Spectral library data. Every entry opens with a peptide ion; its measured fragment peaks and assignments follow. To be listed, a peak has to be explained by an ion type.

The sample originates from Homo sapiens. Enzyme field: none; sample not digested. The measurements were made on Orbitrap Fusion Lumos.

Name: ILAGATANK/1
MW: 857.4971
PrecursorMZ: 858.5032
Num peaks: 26
129.102 27 y1-H2O+
147.112 8 y1+
199.180 28 a2+
212.102 16 int. GAT-H2O
226.118 20 int. ATA-H2O
227.174 36 b2+
230.112 11 int. GAT
242.148 13 int. LAG
244.128 28 int. ATA
261.155 54 y2+
298.211 24 b3+
301.149 30 int. AGAT
313.186 37 int. LAGA
332.192 56 y3+
355.232 22 b4+
398.274 24 a5+
426.268 13 b5+
433.239 100 y4+
504.278 15 y5+
509.308 48 b6-H2O+
527.317 22 b6+
544.271 15 y6-NH3+
561.298 68 y6+
580.348 22 b7-H2O+
632.335 68 y7+
745.422 40 y8+
Reliability: very high, 99%

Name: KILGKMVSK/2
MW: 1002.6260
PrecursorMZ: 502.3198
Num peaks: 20
101.107 1 a1+
129.102 20 y1-H2O+
147.113 2 y1+
216.133 1 y2-H2O+
225.160 1 b2-NH3+
234.144 5 y2+
242.186 2 b2+
333.213 1 y3+
355.270 1 b3+
416.233 1 int. GKMV
464.252 1 y4+
493.316 2 parent-H2O++
592.347 1 y5+
649.369 10 y6+
744.441 2 y7-H2O+
762.453 43 y7+
770.492 3 b7+
857.527 3 b8+
875.538 23 y8+
1003.632 100 parent+
Reliability: very high, 99%

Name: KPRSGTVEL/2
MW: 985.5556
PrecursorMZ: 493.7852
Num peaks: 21
102.055 2 imm E
132.102 8 y1+
229.118 2 int. VE
243.133 18 y2-H2O+
261.143 2 y2+
419.232 2 b8-H2O++
484.781 6 parent-H2O++
598.328 2 int. PRSGTV
609.346 3 b6-H2O+
627.356 7 b6+
698.430 23 a7+
708.418 4 b7-H2O+
709.399 3 b7-NH3+
726.425 44 b7+
761.414 2 y7+
827.475 13 a8+
838.442 12 b8-NH3+
840.464 5 y8-H2O+
855.467 84 b8+
858.467 28 y8+
986.564 100 parent+
Reliability: very high, 99%

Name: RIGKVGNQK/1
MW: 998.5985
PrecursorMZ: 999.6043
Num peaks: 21
327.213 1 b3+
438.281 5 b4-NH3+
446.235 4 y4+
455.308 1 b4+
526.382 2 a5+
537.350 1 b5-NH3+
545.303 4 y5+
554.376 1 b5+
594.370 1 b6-NH3+
611.397 2 b6+
673.399 1 y6+
708.416 4 b7-NH3+
713.393 1 y7-NH3+
725.443 5 b7+
730.421 6 y7+
825.503 4 a8+
836.472 4 b8-NH3+
843.505 5 y8+
853.498 6 b8+
981.594 8 parent-H2O+
982.578 100 parent-NH3+
Reliability: very high, 99%